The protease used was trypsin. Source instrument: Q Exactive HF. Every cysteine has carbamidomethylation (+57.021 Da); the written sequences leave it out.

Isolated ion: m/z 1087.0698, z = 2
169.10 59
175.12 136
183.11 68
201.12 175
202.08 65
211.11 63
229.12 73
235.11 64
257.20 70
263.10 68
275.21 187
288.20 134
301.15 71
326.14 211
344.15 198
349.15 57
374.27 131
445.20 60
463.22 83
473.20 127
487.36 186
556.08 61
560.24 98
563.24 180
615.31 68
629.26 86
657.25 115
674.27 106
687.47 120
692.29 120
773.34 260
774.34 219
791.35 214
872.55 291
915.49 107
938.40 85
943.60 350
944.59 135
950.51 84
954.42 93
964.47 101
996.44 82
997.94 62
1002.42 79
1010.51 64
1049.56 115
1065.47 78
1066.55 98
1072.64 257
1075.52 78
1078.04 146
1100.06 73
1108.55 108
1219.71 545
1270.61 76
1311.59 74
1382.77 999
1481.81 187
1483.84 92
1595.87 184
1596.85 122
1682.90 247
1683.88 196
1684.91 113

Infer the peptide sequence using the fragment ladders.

With a charge of 2+, the precursor at m/z 1087.0698 amounts to 2172.125 Da as a neutral molecule.

y ladder, read from the C-terminal end, beginning with water plus a proton (19.018):
y2 275.21: +256.19 = tentatively K + K
y3 374.27: +99.06 = V
y4 487.36: +113.09 = L/I
y6 687.47: +200.11 = a gap (could be L/I + S, or T + V, in either order)
y8 872.55: +185.08 = a gap (could be A + N, or G + Q, in either order)
y9 943.60: +71.05 = A
y10 1072.64: +129.04 = E
y11 1219.71: +147.07 = F
y12 1382.77: +163.06 = Y
y14 1595.87: +213.10 = a gap (could be N + V, in either order)
y15 1682.90: +87.03 = S
From the last y ion to the intact peptide (MH+): 490.23 = a gap, left open

b ladder, starting at 1.007 for a proton, read from the N-terminus:
b2 229.12: +228.11 = a gap (could be D + L/I, or E + V, or M + P, in either order)
b3 344.15: +115.03 = D
b? 692.29: +348.14 = a gap, left open
b? 791.35: +99.06 = V
b? 954.42: +163.07 = Y

Across the two ladders, b 344.15 to the complement of y 1682.90: 147.09 = F
Across the two ladders, b 692.29 to the complement of y 1595.87: 114.02 = N

Putting the steps together: [228.11 Da]DFSNVYFEA[185.08 Da][200.11 Da]LV[256.19 Da]. This is not a full sequence. L is written for L/I.

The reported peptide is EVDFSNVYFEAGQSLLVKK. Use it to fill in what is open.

228.11 = EV (calculated 228.111)
185.08 = GQ (calculated 185.080)
200.11 = SL (calculated 200.116)
256.19 = KK (calculated 256.190)
Peptide mass: 2172.110 Da (calculated).

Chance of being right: 90%
What each peak is: 201.12 (a2), 202.08 (internal-SN), 211.11 (b2-H2O), 229.12 (b2), 235.11 (internal-FS), 257.20 (y2-H2O), 263.10 (internal-DF), 275.21 (y2), 301.15 (internal-SNV), 326.14 (b3-H2O), 344.15 (b3), 349.15 (internal-FSN), 374.27 (y3), 473.20 (b4-H2O), 487.36 (y4), 560.24 (b5-H2O), 674.27 (b6-H2O), 687.47 (y6), 692.29 (b6), 773.34 (b7-H2O), 774.34 (b7-NH3), 791.35 (b7), 872.55 (y8), 915.49 (y16^2), 943.60 (y9), 954.42 (b8), 1072.64 (y10), 1078.04 (precursor-H2O^2), 1219.71 (y11), 1382.77 (y12), 1481.81 (y13), 1595.87 (y14), 1682.90 (y15)